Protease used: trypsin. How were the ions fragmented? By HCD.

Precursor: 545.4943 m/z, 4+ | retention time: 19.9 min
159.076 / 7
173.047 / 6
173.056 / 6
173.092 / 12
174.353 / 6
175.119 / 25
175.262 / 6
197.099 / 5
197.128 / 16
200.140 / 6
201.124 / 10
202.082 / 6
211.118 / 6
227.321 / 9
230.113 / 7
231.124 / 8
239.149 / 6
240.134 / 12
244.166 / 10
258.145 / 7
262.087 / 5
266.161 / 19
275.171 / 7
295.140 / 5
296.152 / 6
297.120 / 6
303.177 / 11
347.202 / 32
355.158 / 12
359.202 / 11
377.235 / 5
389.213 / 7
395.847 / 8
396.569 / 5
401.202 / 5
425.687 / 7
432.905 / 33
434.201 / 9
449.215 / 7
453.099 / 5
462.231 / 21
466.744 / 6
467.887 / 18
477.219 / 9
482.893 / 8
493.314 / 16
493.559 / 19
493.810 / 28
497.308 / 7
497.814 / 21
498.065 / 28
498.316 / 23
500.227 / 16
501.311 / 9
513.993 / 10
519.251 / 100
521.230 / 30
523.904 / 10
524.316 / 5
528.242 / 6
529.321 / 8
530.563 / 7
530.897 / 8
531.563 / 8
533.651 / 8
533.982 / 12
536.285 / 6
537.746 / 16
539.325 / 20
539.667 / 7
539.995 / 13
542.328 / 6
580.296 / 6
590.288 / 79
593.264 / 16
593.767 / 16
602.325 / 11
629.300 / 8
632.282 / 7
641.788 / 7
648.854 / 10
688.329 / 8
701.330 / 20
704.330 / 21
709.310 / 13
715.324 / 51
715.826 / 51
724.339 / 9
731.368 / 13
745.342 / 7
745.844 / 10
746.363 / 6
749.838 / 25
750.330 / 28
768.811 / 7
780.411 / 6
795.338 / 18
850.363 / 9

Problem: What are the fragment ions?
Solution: 175.119 -> y(1) +R; 347.202 -> y(3) +AT; 462.231 -> y(4) +D; 519.251 -> y(5) +G; 590.288 -> y(6) +A; 750.330 -> y(7) +C(cam); 262.087 -> b(2) +TC(cam); 709.310 -> b(6); 355.158 -> b(6)++; 593.264 -> b(11)++; 395.847 -> b(11)+++; 641.788 -> b(12)++ +P; 715.324 -> b(13)++ +F; 477.219 -> b(13)+++; 795.338 -> b(14)++ +C(cam); 530.563 -> b(14)+++; 850.363 -> b(16)-H2O++; 530.897 -> b(14)+++ M+1; 593.767 -> b(11)++ M+1; 715.826 -> b(13)++ M+1

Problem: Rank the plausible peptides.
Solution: TC(cam)NHPVPQHGGPFC(cam)AGDATR 99%

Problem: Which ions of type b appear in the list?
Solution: b2, b6, b11, b12, b13 and b14.

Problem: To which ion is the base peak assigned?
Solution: You are looking at y(5) at m/z 519.251, which corresponds to the last 5 residues (GDATR), charge 1+.

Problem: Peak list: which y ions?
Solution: y1, y3, y4, y5, y6 and y7.

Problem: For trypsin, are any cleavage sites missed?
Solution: Zero missed sites.